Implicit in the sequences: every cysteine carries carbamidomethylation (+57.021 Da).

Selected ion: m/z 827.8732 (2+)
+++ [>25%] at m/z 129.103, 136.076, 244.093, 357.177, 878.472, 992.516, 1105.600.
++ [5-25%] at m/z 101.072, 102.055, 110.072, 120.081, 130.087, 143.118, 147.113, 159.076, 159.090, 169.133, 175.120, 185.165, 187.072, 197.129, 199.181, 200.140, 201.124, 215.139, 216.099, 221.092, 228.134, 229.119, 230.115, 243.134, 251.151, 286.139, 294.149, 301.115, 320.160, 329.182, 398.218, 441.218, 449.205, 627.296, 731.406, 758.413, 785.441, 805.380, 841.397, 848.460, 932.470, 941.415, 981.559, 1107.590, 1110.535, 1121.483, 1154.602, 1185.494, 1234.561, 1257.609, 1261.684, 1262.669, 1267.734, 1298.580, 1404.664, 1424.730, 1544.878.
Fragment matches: 102.055 [immonium E] | 120.081 [immonium F] | 129.103 [y1-18] | 130.087 [y1-17] | 147.113 [y1] | 159.076 [a2] | 159.090 [immonium W] | 187.072 [b2] | 216.099 [a3] | 244.093 [b3] | 294.149 [y2] | 329.182 [a4] | 357.177 [b4] | 441.218 [y3] | 627.296 [y4] | 941.415 [y7] | 1185.494 [y9] | 1298.580 [y10]
Call: DAGLIDEANEWFM(ox)K
Estimated confidence: very high, 99%
Other possibilities: none
Modified residues: oxidation on M13
Calculated monoisotopic mass: 1653.7345 Da
Explained intensity: 37%
Protein: Intraflagellar transport protein IFT88, putative (Tb11.55.0006, Q386Y0)
Position in protein: 699-712
Precursor neutral mass: 1653.732 Da

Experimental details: Source species: Trypanosoma brucei. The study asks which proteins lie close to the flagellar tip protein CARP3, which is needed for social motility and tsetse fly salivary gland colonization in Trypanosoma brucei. The sample: material: cells; time: bloodstream form. Enzyme used for proteolysis: trypsin. Measurements were performed with Q Exactive as the instrument. Where isotope peaks gave a fragment's charge, it was converted to its singly charged m/z.